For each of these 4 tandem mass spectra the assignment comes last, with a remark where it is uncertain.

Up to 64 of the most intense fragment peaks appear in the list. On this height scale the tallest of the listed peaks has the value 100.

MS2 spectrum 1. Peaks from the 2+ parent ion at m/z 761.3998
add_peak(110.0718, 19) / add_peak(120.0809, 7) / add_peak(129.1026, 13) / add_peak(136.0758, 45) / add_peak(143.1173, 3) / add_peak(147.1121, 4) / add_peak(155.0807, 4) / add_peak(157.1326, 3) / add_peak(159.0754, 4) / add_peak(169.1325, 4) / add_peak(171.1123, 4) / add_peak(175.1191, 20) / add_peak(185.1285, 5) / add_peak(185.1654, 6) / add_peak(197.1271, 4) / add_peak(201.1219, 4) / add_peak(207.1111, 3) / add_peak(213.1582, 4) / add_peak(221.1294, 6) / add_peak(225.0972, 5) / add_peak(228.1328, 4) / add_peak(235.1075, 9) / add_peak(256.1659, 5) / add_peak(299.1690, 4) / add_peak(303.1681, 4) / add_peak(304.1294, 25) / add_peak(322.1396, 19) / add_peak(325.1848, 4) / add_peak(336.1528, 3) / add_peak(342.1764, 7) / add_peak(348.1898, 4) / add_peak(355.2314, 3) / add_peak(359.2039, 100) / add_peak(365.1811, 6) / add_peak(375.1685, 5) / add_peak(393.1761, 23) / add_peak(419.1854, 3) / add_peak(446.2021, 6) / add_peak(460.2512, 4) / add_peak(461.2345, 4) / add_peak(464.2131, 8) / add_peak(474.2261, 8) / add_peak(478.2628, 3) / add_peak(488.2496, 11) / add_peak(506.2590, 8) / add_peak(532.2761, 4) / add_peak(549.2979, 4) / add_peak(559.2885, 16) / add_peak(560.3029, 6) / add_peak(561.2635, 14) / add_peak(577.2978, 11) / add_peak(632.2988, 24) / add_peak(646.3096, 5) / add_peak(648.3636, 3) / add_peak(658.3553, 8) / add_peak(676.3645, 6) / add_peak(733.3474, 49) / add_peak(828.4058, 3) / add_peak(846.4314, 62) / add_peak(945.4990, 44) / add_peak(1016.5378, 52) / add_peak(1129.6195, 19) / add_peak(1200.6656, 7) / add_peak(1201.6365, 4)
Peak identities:
175.1191 y1
359.2039 y3
474.2261 y4
561.2635 y5
632.2988 y6
733.3474 y7
846.4314 y8
945.4990 y9
1016.5378 y10
1129.6195 y11
1200.6656 y12
159.0754 b2
322.1396 b3
393.1761 b4
506.2590 b5
577.2978 b6
676.3645 b7
342.1764 y3-NH3
304.1294 b3-H2O
375.1685 b4-H2O
488.2496 b5-H2O
559.2885 b6-H2O
658.3553 b7-H2O
365.1811 a4
478.2628 a5
143.1173 AV-CO internal
157.1326 AL-CO internal
171.1123 AV internal
185.1285 AL internal
185.1654 VL-CO internal
207.1111 YA-CO internal
213.1582 VL internal
235.1075 YA internal
256.1659 ALA internal
336.1528 TYA internal
348.1898 YAL internal
355.2314 ALAV internal
136.0758 imm. Y
Plausible peptides:
- GTYALAVLTASDPSR, almost certain

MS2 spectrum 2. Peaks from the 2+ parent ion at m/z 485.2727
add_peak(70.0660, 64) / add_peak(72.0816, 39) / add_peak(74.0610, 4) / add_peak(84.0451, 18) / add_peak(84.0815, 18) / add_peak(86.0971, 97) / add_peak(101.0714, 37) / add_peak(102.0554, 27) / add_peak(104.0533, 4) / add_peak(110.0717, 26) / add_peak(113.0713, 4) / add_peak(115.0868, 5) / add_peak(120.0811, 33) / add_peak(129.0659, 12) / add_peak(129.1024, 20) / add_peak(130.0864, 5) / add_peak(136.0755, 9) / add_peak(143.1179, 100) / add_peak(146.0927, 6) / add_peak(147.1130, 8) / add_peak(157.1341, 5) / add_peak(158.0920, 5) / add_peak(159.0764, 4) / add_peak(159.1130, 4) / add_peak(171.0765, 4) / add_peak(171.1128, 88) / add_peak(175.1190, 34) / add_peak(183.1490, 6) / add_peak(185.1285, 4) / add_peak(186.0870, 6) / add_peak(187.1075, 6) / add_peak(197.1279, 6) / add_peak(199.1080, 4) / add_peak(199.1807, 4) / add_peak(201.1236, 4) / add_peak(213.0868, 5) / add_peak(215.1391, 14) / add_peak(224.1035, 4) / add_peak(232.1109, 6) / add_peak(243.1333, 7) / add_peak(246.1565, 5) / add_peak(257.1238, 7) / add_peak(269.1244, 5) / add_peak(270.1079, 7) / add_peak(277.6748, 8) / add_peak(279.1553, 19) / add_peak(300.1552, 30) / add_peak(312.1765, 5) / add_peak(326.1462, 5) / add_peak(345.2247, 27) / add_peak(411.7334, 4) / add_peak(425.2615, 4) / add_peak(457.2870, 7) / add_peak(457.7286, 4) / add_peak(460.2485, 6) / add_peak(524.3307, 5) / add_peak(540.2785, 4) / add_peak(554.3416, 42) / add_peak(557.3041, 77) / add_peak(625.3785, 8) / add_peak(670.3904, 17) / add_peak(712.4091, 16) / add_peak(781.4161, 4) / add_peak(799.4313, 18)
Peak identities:
175.1190 y1
345.2247 y3
460.2485 y4
557.3041 y5
279.1553 y5^2
670.3904 y6
799.4313 y7
171.1128 b2
300.1552 b3
158.0920 y1-NH3
540.2785 y5-NH3
781.4161 y7-H2O
143.1179 a2
213.0868 PD internal
215.1391 LE-CO internal
243.1333 LE internal
70.0660 imm. P
72.0816 imm. V
84.0451 imm. E-H2O
86.0971 imm. L/I
102.0554 imm. E
Plausible peptides:
- GLELPDAVR, almost certain

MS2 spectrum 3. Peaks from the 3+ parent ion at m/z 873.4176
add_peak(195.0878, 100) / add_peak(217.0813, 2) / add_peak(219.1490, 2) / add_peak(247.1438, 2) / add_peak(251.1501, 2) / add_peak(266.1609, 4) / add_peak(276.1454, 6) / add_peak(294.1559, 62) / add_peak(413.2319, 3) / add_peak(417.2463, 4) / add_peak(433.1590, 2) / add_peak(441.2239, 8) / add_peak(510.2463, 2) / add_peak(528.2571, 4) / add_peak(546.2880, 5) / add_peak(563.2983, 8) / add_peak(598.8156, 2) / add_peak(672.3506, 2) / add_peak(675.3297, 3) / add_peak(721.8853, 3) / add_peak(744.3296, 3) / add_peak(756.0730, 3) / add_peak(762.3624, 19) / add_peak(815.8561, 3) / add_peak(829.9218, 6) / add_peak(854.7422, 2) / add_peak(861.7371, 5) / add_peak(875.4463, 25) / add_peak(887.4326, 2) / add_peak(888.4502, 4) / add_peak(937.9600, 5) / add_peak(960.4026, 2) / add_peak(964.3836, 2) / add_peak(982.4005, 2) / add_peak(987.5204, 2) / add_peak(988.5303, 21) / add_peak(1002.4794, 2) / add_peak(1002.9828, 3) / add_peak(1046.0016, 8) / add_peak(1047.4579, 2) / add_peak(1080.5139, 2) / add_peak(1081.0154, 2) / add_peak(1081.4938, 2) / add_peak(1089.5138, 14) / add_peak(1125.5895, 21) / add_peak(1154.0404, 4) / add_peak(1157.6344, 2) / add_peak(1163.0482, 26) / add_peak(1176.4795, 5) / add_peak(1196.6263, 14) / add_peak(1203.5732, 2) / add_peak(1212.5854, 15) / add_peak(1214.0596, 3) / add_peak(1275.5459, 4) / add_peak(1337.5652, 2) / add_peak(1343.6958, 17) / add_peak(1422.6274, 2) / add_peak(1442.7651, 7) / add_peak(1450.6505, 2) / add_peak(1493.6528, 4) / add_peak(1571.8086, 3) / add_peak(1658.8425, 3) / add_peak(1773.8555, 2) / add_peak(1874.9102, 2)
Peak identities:
417.2463 y3
546.2880 y4
675.3297 y5
762.3624 y6
875.4463 y7
988.5303 y8
1125.5895 y9
563.2983 y9^2
1196.6263 y10
598.8156 y10^2
1343.6958 y11
672.3506 y11^2
1442.7651 y12
721.8853 y12^2
1571.8086 y13
1658.8425 y14
829.9218 y14^2
1773.8555 y15
887.4326 y15^2
1874.9102 y16
937.9600 y16^2
1002.4794 y17^2
1046.0016 y18^2
1089.5138 y19^2
1163.0482 y20^2
1212.5854 y21^2
195.0878 b2
294.1559 b3
441.2239 b4
528.2571 b5
744.3296 b7
960.4026 b9
1176.4795 b11
1275.5459 b12
1422.6274 b13
1493.6528 b14
815.8561 b15^2
1080.5139 y19-H2O^2
1154.0404 y20-H2O^2
1203.5732 y21-H2O^2
276.1454 b3-H2O
510.2463 b5-H2O
266.1609 a3
413.2319 a4
217.0813 SE internal
219.1490 VF-CO internal
247.1438 VF internal
251.1501 HL internal
433.1590 SETD internal
1002.9828 y17^2 13C
1081.0154 y19-H2O^2 13C
Plausible peptides:
- GHVFSSETDSEVFAHLISEELER, almost certain

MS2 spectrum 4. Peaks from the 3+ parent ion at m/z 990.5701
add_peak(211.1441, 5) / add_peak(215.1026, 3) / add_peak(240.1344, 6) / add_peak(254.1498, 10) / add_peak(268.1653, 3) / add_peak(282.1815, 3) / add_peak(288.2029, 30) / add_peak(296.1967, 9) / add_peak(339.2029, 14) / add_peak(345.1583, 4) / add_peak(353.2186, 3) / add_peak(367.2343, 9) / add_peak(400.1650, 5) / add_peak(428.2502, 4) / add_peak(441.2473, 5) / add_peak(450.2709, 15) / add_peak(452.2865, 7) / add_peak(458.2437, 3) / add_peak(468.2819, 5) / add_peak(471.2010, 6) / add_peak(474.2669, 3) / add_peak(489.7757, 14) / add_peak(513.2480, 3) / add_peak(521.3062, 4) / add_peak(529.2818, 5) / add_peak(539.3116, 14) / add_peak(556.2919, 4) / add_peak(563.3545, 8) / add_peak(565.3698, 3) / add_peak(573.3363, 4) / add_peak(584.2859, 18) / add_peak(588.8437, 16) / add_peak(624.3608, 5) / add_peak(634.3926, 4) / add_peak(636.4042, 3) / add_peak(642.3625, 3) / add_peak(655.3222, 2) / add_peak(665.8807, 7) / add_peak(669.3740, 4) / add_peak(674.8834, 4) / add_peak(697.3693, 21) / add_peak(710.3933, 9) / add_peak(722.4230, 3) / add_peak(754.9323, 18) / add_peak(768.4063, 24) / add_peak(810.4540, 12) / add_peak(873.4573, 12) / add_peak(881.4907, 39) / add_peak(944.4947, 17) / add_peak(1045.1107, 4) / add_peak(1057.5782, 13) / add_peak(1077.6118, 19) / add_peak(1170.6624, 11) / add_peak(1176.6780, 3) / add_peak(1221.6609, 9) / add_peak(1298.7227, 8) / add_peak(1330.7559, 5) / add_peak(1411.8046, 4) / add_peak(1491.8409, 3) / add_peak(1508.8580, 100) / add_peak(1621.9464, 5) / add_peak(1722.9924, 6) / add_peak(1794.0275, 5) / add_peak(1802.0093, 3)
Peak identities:
288.2029 y2
474.2669 y4
573.3363 y5
710.3933 y6
873.4573 y7
944.4947 y8
1057.5782 y9
1170.6624 y10
1298.7227 y11
1411.8046 y12
1508.8580 y13
754.9323 y13^2
1621.9464 y14
1722.9924 y15
1794.0275 y16
1045.1107 y19^2
211.1441 b2
282.1815 b3
353.2186 b4
513.2480 b5
584.2859 b6
697.3693 b7
810.4540 b8
881.4907 b9
1077.6118 b11
1176.6780 b12
1491.8409 y13-NH3
1330.7559 b14-H2O
556.2919 a6
669.3740 a7
240.1344 PAA internal
268.1653 APV internal
296.1967 PVV internal
339.2029 PLQ internal
345.1583 C[Carbamidomethyl]AL internal
367.2343 APVV internal
400.1650 PAAC[Carbamidomethyl] internal
452.2865 IPLQ internal
458.2437 C[Carbamidomethyl]ALL internal
468.2819 PVVAT internal
471.2010 PAAC[Carbamidomethyl]A internal
565.3698 PLQLL internal
636.4042 PLQLLA internal
Plausible peptides:
- IPAAC[Carbamidomethyl]ALLAPVVATIPLQLLAYHVADLR, more likely than not
- PIAAC[Carbamidomethyl]ALLAPVVATIPLQLLAYHVADLR, less likely

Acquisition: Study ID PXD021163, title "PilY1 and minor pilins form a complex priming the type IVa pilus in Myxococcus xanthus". Organism(s): Myxococcus xanthus DK 1622. Protein cleavage by trypsin. Instrument used: Q Exactive.